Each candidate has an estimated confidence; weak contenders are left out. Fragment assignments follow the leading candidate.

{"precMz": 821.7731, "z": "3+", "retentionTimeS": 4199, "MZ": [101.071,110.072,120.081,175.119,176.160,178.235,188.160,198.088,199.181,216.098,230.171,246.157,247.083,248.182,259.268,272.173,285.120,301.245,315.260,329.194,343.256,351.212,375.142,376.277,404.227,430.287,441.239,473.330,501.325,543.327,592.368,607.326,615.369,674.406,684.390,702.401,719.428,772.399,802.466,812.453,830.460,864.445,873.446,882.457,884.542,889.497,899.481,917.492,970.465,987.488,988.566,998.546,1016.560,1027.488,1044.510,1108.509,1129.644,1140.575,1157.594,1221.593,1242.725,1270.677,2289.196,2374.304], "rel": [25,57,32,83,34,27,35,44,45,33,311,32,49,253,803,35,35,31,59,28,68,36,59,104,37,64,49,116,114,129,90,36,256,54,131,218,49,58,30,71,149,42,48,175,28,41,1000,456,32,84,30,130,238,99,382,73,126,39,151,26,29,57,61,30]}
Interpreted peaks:
175.12,y1 +R
246.16,y2 +A
607.33,y5 +TIM[Oxidation]
1108.51,y10
1221.59,y11 +I
343.26,b1 +[TMT6plex]-I
430.29,b2 +S
501.33,b3 +A
615.37,b4 +N
702.40,b5 +S
830.46,b6 +Q
917.49,b7 +S
1016.56,b8 +V
1129.64,b9 +L
1242.73,b10 +L
2289.20,b20
329.19,y3-CH4SO
543.33,y5-CH4SO
772.40,y7-CH4SO
873.45,y8-CH4SO
987.49,y9-CH4SO
1044.51,y10-CH4SO
1157.59,y11-CH4SO
1270.68,y12-CH4SO
684.39,b5-H2O
812.45,b6-H2O
899.48,b7-H2O
998.55,b8-H2O
315.26,a1
473.33,a3
674.41,a5
802.47,a6
889.50,a7
988.57,a8
198.09,internal-SQ-H2O
216.10,internal-SQ
101.07,imm Q
230.17,whole tag
Best hit: [TMT6plex]-ISANSQSVLLIGNTNDTIM[Oxidation]AR
Posterior probability: 99%
Mods: a TMT 6/10/11-plex tag on the N-terminus and oxidation on M19
Formula: C100[13C]4H180N29[15N]O36S
Calculated monoisotopic mass: 2462.3002 Da
Precursor mass error: -1.1 ppm
Explained intensity: 69%
Bonds covered: 14 of 20
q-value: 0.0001
Source protein: Putative ABC transporter substrate-binding lipoprotein YhfQ (yhfQ, C0SP94)
Species: Bacillus subtilis
Measured neutral mass: 2462.297 Da
Stretches of unproven order: G12-D16, T17-M19

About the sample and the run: Species sampled: Bacillus subtilis PY79. Conditions of this sample: strain: PY79; material: mature spores; extract: high pH reversed-phase peptide fraction; fraction: 6. Digestion enzyme: trypsin. Note that the instrument was Orbitrap Fusion.